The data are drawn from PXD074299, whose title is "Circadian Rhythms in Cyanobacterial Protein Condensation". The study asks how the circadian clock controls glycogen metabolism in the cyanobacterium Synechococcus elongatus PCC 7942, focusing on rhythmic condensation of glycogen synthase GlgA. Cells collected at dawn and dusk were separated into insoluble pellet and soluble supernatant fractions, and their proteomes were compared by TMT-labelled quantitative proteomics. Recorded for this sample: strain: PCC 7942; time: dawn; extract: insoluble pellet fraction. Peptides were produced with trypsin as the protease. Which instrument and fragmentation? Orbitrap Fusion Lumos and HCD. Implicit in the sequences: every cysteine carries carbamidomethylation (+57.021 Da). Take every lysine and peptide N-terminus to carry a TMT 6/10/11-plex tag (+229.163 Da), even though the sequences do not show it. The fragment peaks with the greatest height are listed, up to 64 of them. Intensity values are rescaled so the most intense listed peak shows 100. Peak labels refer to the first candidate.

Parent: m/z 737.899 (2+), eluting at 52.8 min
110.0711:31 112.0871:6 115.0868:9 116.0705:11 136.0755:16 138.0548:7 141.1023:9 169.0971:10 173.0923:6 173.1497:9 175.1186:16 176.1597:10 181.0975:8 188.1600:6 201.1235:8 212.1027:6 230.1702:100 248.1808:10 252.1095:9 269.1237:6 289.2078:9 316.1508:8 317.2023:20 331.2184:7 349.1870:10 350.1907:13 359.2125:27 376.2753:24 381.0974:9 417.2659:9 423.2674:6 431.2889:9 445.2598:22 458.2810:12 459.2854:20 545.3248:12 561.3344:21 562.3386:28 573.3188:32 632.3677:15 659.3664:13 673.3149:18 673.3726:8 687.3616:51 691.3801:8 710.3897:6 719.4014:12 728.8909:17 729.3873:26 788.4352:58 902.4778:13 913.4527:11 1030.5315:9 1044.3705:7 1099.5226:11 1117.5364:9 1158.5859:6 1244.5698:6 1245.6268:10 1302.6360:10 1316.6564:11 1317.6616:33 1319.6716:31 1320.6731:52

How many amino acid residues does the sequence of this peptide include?
9 residues long.

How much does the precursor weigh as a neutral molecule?
1473.783 Da, i.e. (m/z − 1.00728) × 2.

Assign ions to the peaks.
y1 +K = 376.2753, y3 +GE = 562.3386, y4 +E = 691.3801, y5 +P = 788.4352, y6 +N = 902.4778, y7 +Q = 1030.5315, y8 +Q = 1158.5859, b1 +S = 317.2023, b2 +Q = 445.2598, b3 +Q = 573.3188, b4 +N = 687.3616, b6 +PE = 913.4527, b8 +GE = 1099.5226, y4-18 = 673.3726, a1 = 289.2078, a2 = 417.2659, a3 = 545.3248, a4 = 659.3664, precursor-18^2 = 728.8909, precursor-17^2 = 729.3873, tag ion = 230.1702

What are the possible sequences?
- SQQNPEGEK (99%)

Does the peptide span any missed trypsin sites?
No missed cleavages.